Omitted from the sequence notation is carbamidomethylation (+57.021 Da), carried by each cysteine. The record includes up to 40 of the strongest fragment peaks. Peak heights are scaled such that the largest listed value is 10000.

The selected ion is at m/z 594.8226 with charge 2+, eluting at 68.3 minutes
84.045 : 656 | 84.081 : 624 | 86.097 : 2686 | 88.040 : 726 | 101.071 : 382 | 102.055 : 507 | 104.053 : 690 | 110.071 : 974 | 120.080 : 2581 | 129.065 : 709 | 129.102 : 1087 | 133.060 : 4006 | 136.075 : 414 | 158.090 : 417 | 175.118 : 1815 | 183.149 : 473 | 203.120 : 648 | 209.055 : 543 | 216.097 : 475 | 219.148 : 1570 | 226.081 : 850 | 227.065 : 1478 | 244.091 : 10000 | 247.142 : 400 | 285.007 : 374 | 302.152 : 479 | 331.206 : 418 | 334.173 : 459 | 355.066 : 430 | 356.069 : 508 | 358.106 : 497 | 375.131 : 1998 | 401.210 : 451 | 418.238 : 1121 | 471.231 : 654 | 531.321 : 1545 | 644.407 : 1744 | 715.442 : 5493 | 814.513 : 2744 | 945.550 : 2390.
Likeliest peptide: DQMVAILSGVR [secure, 99%]
Monoisotopic mass: 1187.6332 Da; Bonds covered: 8 of 10; Source protein: Lipoprotein (NITMOv2_2118, A0A0K2GC55); Location: 62-72; Neutral mass: 1187.631 Da; Residues the ladder does not order: D1-Q2, G9-V10
Peak assignments: 84.045 = imm Q-NH3; 86.097 = imm L/I; 88.040 = a1; 101.071 = imm Q; 104.053 = imm M; 158.090 = y1-NH3; 175.118 = y1; 216.097 = a2; 226.081 = b2-H2O; 227.065 = b2-NH3; 244.091 = b2; 302.152 = int(MVA); 331.206 = y3; 358.106 = b3-NH3; 375.131 = b3; 401.210 = y4-NH3; 418.238 = y4; 531.321 = y5; 644.407 = y6; 715.442 = y7; 814.513 = y8; 945.550 = y9

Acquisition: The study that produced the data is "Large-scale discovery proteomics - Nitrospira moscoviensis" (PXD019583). Organism of origin: Nitrospira moscoviensis. Recorded for this sample: run type: fraction series; strain: M-1; genome: NZ_CP011801.1; material: cells; medium: NOB mineral salts medium with nitrite; setting: membrane bioreactor, steady state; extract: soluble protein fraction, high pH reversed-phase fractionated; fraction: high pH fraction 6. Protease: trypsin. Acquisition was done on Q Exactive.